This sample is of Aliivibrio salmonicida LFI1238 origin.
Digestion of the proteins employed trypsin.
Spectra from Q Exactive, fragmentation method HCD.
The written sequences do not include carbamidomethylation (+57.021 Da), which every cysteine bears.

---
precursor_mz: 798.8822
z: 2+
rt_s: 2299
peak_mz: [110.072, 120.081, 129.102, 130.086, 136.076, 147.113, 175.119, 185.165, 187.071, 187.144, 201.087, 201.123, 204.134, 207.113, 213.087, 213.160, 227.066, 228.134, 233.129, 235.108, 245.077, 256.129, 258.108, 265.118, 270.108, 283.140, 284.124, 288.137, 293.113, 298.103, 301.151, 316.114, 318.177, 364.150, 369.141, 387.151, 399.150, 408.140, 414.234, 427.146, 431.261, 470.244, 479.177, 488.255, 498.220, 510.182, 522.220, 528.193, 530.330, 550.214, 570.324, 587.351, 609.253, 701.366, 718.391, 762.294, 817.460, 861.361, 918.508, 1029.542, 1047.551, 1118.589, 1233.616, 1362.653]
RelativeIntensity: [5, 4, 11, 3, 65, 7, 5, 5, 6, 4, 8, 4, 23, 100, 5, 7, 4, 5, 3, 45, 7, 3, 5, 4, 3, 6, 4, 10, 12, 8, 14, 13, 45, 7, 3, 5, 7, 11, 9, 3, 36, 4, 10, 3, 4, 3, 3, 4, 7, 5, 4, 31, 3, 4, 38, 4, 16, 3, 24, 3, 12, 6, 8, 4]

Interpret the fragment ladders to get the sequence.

Neutral mass 1595.750 Da (precursor m/z 798.8822, 2+).

y series, reading in from the C-terminus, initial value water plus a proton (19.018):
y1 147.113: +128.095 = K
y2 204.134: +57.021 = G
y3 318.177: +114.043 = N
y4 431.261: +113.084 = L/I
y5 530.330: +99.069 = V
y6 587.351: +57.021 = G
y7 718.391: +131.040 = M
y8 817.460: +99.069 = V
y9 918.508: +101.048 = T
y10 1047.551: +129.043 = E
y11 1118.589: +71.038 = A
y12 1233.616: +115.027 = D
y13 1362.653: +129.037 = E
Subtracting the last y ion from MH+: 234.10 = possibly A + Y, or F + S, or H + P (order not shown)

Series: b; read from: N-terminus; start: a proton (1.007):
b2 235.108: +234.101 = possibly A + Y, or F + S, or H + P (order not shown)
b3 364.150: +129.042 = E
b4 479.177: +115.027 = D
b5 550.214: +71.037 = A

Together the steps give (234.101 Da)EDAETVMGVLNGK, with each open stretch written as its mass. I and L are not distinguished.

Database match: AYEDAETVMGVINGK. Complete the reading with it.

234.101 = AY (calculated 234.100)
The peptide's calculated mass is 1595.750 Da.

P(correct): 99%
Ions assigned:
147.11,y1
204.13,y2
318.18,y3
431.26,y4
530.33,y5
587.35,y6
718.39,y7
817.46,y8
918.51,y9
1047.55,y10
1118.59,y11
1233.62,y12
1362.65,y13
235.11,b2
364.15,b3
479.18,b4
550.21,b5
129.10,y1-H2O
130.09,y1-NH3
301.15,y3-NH3
414.23,y4-NH3
570.32,y6-NH3
701.37,y7-NH3
1029.54,y10-H2O
762.29,b7-H2O
861.36,b8-H2O
207.11,a2
522.22,a5
185.17,int. VI-CO
187.07,int. DA
201.09,int. AE
201.12,int. TV
213.16,int. VI
227.07,int. ED-H2O
228.13,int. IN
245.08,int. ED
265.12,int. YE-CO
288.14,int. VMG
293.11,int. YE
298.10,int. EDA-H2O
316.11,int. EDA
408.14,int. YED
136.08,imm. Y